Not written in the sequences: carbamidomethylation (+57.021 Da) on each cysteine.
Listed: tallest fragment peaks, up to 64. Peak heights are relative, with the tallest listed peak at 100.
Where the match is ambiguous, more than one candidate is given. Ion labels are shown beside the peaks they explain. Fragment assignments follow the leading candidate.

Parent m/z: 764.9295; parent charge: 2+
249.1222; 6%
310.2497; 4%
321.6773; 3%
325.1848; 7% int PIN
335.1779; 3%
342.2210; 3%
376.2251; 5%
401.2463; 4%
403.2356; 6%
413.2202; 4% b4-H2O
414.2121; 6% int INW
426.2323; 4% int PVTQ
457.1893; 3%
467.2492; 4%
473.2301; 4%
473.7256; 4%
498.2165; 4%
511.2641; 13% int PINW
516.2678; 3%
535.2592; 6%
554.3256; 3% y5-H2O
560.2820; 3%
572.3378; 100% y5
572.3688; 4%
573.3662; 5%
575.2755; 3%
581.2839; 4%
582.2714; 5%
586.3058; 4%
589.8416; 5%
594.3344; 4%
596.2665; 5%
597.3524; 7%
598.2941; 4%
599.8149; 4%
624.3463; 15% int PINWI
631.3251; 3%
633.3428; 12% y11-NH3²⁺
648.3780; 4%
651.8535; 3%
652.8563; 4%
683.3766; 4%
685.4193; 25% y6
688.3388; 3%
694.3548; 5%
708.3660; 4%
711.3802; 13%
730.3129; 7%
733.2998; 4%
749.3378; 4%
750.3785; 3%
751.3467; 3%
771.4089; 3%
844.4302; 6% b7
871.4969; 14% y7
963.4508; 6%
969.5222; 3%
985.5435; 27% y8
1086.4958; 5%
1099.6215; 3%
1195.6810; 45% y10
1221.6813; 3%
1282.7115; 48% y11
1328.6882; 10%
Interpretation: FVSPINWIPVTQK, 99%
Mods: none
Cleavages seen: 6 of 12
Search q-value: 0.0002
Precursor neutral mass: 1527.844 Da
Order not shown by the fragments: F1-V2, P4-I5, P9-K13

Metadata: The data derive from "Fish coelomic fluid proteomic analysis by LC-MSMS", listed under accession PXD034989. Digested with trypsin. Tandem mass spectra were obtained on timsTOF Pro.